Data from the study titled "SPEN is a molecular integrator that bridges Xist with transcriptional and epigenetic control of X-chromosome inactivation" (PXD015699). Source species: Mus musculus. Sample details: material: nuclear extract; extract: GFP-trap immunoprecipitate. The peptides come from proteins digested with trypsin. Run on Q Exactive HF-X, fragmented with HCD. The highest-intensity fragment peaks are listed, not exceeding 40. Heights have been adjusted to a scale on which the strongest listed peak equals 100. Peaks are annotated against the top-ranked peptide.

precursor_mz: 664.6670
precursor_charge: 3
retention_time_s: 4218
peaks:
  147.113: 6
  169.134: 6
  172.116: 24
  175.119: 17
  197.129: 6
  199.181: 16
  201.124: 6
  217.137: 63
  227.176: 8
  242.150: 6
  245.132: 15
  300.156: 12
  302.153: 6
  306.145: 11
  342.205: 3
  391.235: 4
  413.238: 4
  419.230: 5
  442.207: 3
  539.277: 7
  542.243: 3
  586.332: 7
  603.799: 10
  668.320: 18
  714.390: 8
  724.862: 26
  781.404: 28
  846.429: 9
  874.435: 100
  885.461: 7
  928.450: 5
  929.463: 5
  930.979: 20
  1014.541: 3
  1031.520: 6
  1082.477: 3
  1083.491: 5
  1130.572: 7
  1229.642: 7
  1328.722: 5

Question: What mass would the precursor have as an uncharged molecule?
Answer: First m/z − 1.00728, then × 3: 1990.979 Da.

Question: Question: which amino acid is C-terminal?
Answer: Residue: arginine (R).

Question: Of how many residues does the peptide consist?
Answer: Number of residues: 17.

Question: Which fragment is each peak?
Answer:
m/z 175.119: y1 +R
m/z 539.277: y9++
m/z 603.799: y10++ +E
m/z 668.320: y11++ +E
m/z 724.862: y12++ +L
m/z 781.404: y13++ +L
m/z 874.435: y15++ +GE
m/z 930.979: y16++ +L
m/z 245.132: b2 +ML
m/z 302.153: b3 +G
m/z 714.390: y6-NH3
m/z 217.137: a2
m/z 199.181: internal LL-CO
m/z 227.176: internal LL
m/z 300.156: internal LGE
m/z 413.238: internal LGEL

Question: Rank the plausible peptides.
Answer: MLGELLEESQMEASRLR, secure